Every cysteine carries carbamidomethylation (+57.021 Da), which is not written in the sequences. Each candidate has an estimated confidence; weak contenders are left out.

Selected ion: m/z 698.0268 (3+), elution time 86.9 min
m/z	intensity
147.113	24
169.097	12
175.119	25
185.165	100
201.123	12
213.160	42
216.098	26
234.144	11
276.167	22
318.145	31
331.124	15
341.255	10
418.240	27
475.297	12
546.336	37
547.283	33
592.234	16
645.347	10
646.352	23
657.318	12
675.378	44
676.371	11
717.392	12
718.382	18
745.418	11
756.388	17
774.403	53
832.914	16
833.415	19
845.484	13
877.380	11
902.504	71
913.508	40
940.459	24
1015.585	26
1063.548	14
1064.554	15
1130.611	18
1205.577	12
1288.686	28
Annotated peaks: 147.11 = y1+ +K; 475.30 = y4+ +ATR; 546.34 = y5+ +A; 675.38 = y6+ +E; 845.48 = y8+ +AV; 902.50 = y9+ +G; 1015.59 = y10+ +L; 1130.61 = y11+ +D; 1288.69 = y13+ +GT; 718.38 = y14++ +F; 832.91 = y16++ +DN; 940.46 = y18++ +SQ; 213.16 = b2+ +LV; 657.32 = b6+; 185.17 = a2+; 216.10 = SQ internal; 331.12 = SQD internal; 833.42 = y16++ iso1
ID: LVSQDNFGTDLGAVEAATRK
Assignment confidence: 0.99
Other candidates: none found
PTMs: none
Elemental formula: C89H146N26O32
Monoisotopic mass: 2091.0596 Da
Precursor error: -0.5 ppm
Intensity explained: 56%
Bond coverage: 12 of 19

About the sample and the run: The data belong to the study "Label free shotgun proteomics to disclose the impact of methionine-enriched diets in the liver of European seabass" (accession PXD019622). Sample organism: Dicentrarchus labrax. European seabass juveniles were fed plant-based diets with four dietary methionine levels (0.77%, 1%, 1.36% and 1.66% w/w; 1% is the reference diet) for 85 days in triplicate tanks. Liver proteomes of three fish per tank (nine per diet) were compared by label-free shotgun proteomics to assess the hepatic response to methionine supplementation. Sample details: material: liver; time: 85 days of feeding. The digestion used trypsin. The instrument used was Q Exactive.